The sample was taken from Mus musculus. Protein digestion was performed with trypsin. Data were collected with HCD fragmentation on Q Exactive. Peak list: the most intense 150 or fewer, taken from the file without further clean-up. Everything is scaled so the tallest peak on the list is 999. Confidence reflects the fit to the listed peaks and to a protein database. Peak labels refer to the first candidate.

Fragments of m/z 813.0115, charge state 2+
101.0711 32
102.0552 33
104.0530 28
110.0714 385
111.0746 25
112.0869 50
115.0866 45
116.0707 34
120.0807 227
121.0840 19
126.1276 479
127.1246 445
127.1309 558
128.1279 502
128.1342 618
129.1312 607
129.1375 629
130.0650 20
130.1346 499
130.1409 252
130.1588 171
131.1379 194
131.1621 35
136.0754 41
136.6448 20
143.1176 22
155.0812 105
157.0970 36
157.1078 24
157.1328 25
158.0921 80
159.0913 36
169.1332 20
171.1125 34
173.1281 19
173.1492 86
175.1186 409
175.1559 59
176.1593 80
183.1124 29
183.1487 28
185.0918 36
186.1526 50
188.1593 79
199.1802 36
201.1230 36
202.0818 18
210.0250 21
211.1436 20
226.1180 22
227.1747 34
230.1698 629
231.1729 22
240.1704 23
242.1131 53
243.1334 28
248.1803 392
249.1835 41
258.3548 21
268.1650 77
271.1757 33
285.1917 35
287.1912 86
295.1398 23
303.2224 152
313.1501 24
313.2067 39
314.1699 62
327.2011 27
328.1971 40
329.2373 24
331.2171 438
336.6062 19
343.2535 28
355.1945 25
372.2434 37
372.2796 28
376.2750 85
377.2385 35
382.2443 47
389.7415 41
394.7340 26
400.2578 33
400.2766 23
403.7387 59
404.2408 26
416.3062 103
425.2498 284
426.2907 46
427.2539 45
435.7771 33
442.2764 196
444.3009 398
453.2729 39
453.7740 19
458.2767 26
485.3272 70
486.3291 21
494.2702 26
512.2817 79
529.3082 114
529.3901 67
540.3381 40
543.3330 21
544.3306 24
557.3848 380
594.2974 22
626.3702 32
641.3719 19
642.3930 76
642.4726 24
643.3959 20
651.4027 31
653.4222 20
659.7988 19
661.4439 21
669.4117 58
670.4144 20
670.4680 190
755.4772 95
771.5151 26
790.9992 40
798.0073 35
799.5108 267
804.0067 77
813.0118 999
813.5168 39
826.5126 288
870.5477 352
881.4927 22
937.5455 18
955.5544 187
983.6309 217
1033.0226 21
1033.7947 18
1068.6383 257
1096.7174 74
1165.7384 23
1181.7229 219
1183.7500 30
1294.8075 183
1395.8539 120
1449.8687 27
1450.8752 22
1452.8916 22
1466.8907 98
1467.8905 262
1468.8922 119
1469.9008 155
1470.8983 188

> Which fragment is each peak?
y1 +R = 175.12, y4 +PGL = 442.28, y5 +S = 529.31, y6 +I = 642.39, y7 +L = 755.48, y8 +A = 826.51, y9 +E = 955.55, y10 +L = 1068.64, y11 +L = 1181.72, y12 +L = 1294.81, b1 +[TMT6plex]-T = 331.22, b2 +L = 444.30, b3 +L = 557.38, b4 +L = 670.47, b5 +E = 799.51, b6 +A = 870.55, b7 +L = 983.63, b8 +I = 1096.72, b9 +S = 1183.75, y1-H2O = 157.11, y1-NH3 = 158.09, y2-NH3 = 271.18, y3-NH3 = 328.20, y4-NH3 = 425.25, y5-NH3 = 512.28, y9-H2O = 937.55, b2-H2O = 426.29, b9-H2O = 1165.74, a1 = 303.22, a2 = 416.31, a3 = 529.39, a4 = 642.47, a5 = 771.52, precursor-H2O++ = 804.01, precursor++ = 813.01, internal GL-CO = 143.12, internal PG = 155.08, internal SP-CO = 157.10, internal GL = 171.11, internal IS-CO = 173.13, internal IS-H2O = 183.11, internal SP = 185.09, internal LL-CO = 199.18, internal IS = 201.12, internal LL = 227.17, internal SPG = 242.11, internal LE = 243.13, internal PGL = 268.17, internal LEA = 314.17, internal ISPG = 355.19, internal LLEA = 427.25, immonium E = 102.06, immonium R-NH3 = 112.09, cleaved tag = 230.17, reporter ion = 126.13, reporter ion = 127.12, reporter ion = 127.13, reporter ion = 128.13, reporter ion = 128.13, reporter ion = 129.13, reporter ion = 129.14, reporter ion = 130.13, reporter ion = 130.14, reporter ion = 131.14, cleaved tag M+1 = 231.17, y6 M+1 = 643.40, precursor++ M+1 = 813.52

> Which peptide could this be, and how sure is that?
[TMT6plex]-TLLLEALISPGLR - near certain

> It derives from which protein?
GH3 domain-containing protein (Ghdc, Q99J23), residues 185 to 197.

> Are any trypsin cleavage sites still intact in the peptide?
Count: 0.

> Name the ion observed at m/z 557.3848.
For m/z 557.3848, the assignment is b3: the first 3 residues (TLL), charge 1+.